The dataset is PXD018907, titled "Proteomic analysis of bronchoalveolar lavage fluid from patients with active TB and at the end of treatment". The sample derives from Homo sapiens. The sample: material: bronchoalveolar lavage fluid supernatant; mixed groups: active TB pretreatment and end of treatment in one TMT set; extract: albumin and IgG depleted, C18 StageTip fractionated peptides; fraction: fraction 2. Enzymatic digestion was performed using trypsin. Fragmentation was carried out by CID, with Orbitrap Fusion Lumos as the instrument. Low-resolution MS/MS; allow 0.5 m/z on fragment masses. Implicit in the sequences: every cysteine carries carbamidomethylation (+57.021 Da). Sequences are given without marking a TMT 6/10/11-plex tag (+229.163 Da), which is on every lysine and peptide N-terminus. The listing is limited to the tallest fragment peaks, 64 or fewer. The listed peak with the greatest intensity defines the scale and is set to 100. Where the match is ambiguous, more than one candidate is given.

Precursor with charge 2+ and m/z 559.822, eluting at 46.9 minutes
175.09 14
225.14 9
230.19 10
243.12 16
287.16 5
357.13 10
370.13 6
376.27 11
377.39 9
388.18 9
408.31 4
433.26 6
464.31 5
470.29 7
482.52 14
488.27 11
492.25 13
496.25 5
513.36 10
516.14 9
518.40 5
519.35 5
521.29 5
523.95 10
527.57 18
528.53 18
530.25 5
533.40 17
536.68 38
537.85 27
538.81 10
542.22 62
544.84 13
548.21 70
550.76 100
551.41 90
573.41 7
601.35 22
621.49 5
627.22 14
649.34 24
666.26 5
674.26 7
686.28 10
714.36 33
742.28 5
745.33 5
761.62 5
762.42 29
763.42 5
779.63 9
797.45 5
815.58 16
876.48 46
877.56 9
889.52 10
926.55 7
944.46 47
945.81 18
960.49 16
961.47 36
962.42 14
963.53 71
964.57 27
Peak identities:
175.09,y1
518.40,y4
745.33,y6
488.27,b3
601.35,b4
714.36,b5
815.58,b6
944.46,b7
388.18,y3-NH3
470.29,b3-H2O
797.45,b6-H2O
926.55,b7-H2O
573.41,a4
550.76,p-H2O²⁺
Peptide call: GSNLLTER
Certainty: 99%
Formula: C44[13C]4H84N13[15N]O16
Bond coverage: 6 of 7
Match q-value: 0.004
Protein: Gamma-glutamylcyclotransferase (GGCT, O75223)
Protein positions: 23-30
Protein's organism: Homo sapiens
Peptide ends: one end was not made by the enzyme
Stretches of unproven order: G1-S2